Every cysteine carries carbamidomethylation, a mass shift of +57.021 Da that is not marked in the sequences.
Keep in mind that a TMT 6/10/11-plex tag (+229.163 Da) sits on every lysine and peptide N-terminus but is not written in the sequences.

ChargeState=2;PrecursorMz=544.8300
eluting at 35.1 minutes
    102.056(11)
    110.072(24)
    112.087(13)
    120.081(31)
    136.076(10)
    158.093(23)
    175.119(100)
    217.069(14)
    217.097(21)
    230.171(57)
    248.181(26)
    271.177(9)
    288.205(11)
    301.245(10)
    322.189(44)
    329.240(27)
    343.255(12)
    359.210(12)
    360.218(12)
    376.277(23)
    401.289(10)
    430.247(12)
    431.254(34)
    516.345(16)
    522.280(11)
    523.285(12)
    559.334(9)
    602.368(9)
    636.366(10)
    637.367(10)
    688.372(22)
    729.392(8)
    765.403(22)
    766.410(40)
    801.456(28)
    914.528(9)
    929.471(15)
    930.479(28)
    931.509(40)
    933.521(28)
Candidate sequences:
* LESELIR 80%
* LESELLR 15%
Precursor neutral mass: 1087.645 Da
Peak annotations (best match):
    102.056(11) "imm E"
    110.072(24) "?"
    112.087(13) "imm R-NH3"
    120.081(31) "?"
    136.076(10) "?"
    158.093(23) "y1-NH3"
    175.119(100) "y1"
    217.069(14) "?"
    217.097(21) "?"
    230.171(57) "intact tag"
    248.181(26) "?"
    271.177(9) "y2-NH3"
    288.205(11) "y2"
    301.245(10) "?"
    322.189(44) "?"
    329.240(27) "?"
    343.255(12) "b1"
    359.210(12) "?"
    360.218(12) "?"
    376.277(23) "?"
    401.289(10) "y3"
    430.247(12) "?"
    431.254(34) "?"
    516.345(16) "?"
    522.280(11) "?"
    523.285(12) "?"
    559.334(9) "b3"
    602.368(9) "?"
    636.366(10) "?"
    637.367(10) "?"
    688.372(22) "b4"
    729.392(8) "?"
    765.403(22) "?"
    766.410(40) "?"
    801.456(28) "b5"
    914.528(9) "?"
    929.471(15) "?"
    930.479(28) "?"
    931.509(40) "?"
    933.521(28) "?"

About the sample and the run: Material from Rattus norvegicus was analysed. Sample conditions: material: adenohypophysis; multiplexed conditions: negative control and GnRH (gonadorelin) treated. The peptides result from digestion with trypsin. MS2 spectra: HCD, acquired on Q Exactive HF.